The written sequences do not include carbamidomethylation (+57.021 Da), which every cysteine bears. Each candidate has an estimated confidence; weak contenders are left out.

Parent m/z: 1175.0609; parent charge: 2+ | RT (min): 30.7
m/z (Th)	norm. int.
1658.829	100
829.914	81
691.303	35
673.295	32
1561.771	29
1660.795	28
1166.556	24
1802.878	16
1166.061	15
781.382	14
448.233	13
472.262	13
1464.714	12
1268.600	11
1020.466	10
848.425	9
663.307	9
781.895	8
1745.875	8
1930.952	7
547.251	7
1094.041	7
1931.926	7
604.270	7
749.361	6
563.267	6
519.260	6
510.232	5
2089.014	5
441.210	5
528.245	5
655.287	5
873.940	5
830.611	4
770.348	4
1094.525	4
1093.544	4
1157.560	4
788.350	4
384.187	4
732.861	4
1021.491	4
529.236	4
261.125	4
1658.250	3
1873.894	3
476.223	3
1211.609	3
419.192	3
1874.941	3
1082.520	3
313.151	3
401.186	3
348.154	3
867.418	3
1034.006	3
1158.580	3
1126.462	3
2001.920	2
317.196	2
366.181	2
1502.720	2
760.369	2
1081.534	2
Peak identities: y3 +AAR at 317.196 | y4 +M at 448.233 | y5 +D at 563.267 | y7 +SV at 749.361 | y8 +V at 848.425 | y10 +GD at 1020.466 | y12 +TF at 1268.600 | y14 +PV at 1464.714 | y14++ at 732.861 | y15 +P at 1561.771 | y15++ at 781.382 | y16 +P at 1658.829 | y16++ at 829.914 | y17 +S at 1745.875 | y18 +G at 1802.878 | y19 +A at 1873.894 | y20 +G at 1930.952 | y22 +SA at 2089.014 | y23++ +P at 1093.544 | b2 +YP at 261.125 | b3 +S at 348.154 | b4 +A at 419.192 | b5 +G at 476.223 | b6 +A at 547.251 | b7 +G at 604.270 | b8 +S at 691.303 | b9 +P at 788.350 | b12 +PPV at 1081.534 | b4-H2O at 401.186 | b6-H2O at 529.236 | b8-H2O at 673.295 | b9-H2O at 770.348 | a6 at 519.260 | a8 at 663.307 | parent-H2O++ at 1166.061 | parent-NH3++ at 1166.556 | int PSAG at 313.151 | int PSAGA at 384.187 | int PSAGAG at 441.210 | y23++ iso1 at 1094.041
Candidate peptides:
  YPSAGAGSPPPVTFGDVSVDMAAR [secure]
Modified residues: none | Calculated mass: 2348.1107 Da | Explained intensity: 81% | Backbone bonds with an ion: 17 of 23 | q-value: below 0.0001 | Species: Myxococcus xanthus

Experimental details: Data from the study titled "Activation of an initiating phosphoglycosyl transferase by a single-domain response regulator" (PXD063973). The material is from Myxococcus xanthus DK 1622. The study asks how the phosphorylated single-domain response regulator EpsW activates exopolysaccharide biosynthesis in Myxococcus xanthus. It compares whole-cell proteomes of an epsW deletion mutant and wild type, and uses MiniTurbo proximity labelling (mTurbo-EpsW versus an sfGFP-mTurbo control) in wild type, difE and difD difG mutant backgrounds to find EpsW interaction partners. Recorded for this sample: strain: DK1622 background; material: cells. The proteins underwent trypsin digestion. Acquisition: HCD on Orbitrap Exploris 480.